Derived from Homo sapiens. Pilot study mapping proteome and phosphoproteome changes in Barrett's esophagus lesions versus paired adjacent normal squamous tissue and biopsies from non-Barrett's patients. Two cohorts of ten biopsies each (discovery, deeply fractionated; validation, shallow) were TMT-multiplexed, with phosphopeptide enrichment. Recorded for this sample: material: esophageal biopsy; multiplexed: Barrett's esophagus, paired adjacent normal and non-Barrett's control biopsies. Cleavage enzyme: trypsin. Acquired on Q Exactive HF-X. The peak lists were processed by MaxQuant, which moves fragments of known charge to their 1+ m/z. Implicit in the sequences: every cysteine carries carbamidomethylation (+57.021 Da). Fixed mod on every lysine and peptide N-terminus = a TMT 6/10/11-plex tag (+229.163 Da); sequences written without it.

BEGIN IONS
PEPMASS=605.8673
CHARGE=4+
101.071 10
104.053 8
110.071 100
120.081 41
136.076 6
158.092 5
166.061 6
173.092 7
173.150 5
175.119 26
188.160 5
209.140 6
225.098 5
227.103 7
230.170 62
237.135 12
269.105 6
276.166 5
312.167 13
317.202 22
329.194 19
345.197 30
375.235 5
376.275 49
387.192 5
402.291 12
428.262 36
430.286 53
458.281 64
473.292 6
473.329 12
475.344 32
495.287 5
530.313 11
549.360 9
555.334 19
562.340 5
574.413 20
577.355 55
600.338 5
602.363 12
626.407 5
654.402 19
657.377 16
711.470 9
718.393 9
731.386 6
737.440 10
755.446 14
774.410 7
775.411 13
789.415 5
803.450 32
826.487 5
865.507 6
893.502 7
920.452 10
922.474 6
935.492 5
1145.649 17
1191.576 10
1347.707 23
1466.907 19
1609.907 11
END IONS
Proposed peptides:
1. DIPVTAQPSKDVHVVK, very strong
Formula: C101[13C]12H189N24[15N]3O30
Monoisotopic mass: 2419.4407 Da
Mass error: -0.3 ppm
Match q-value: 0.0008
From protein: TP53-binding protein 1 (TP53BP1, Q12888)
Location: 235-250
Peak labels:
m/z 376.275: y1
m/z 475.344: y2
m/z 574.413: y3
m/z 711.470: y4
m/z 1466.907: y9
m/z 345.197: b1
m/z 458.281: b2
m/z 555.334: b3
m/z 654.402: b4
m/z 755.446: b5
m/z 826.487: b6
m/z 737.440: b5-H2O
m/z 317.202: a1
m/z 430.286: a2
m/z 626.407: a4
m/z 173.092: internal TA
m/z 209.140: internal VH-CO
m/z 237.135: internal VH
m/z 473.292: internal KD
m/z 657.377: internal PSKD
m/z 893.502: internal PSKDVH
m/z 101.071: immonium Q
m/z 110.071: immonium H
m/z 230.170: tag ion